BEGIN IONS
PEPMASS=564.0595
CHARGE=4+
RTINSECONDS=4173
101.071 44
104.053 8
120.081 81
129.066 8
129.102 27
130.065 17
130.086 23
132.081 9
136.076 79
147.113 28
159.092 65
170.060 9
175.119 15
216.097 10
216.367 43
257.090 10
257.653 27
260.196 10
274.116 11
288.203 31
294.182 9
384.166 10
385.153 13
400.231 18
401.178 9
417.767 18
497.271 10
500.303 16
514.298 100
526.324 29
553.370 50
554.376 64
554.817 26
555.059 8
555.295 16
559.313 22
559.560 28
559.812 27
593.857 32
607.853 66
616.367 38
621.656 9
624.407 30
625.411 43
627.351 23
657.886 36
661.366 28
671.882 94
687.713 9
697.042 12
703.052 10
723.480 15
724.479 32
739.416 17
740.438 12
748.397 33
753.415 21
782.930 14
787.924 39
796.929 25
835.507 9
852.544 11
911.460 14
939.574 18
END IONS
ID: VVPRRTLATGYQYSFPELR
ID confidence: 0.90
Could also be: none
PTMs: none | Error: +1.0 ppm | Matched intensity: 46% | Bond coverage: 8 of 18 | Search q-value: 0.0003 | Taxon: Mus musculus
Peak labels: imm Q (101.071) | imm F (120.081) | imm Y (136.076) | y1+ (175.119) | y4++ (257.653) | y2+ (288.203) | y4-NH3+ (497.271) | y4+ (514.298) | b10++ (526.324) | precursor-H2O++++ (559.560) | precursor-H2O++++ 13C (559.812) | b11++ (607.853) | y5+ (661.366) | b12++ (671.882) | y6+ (748.397) | b13++ (753.415) | b14-H2O++ (787.924) | b14++ (796.929) | y7+ (911.460)

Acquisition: Origin (species): Mus musculus. Sample details: strain: C57BL/10J; extract: SDS lysate, MED FASP LysC and trypsin digest. The peptides result from digestion with trypsin. How were the spectra acquired? On Q Exactive HF, using HCD.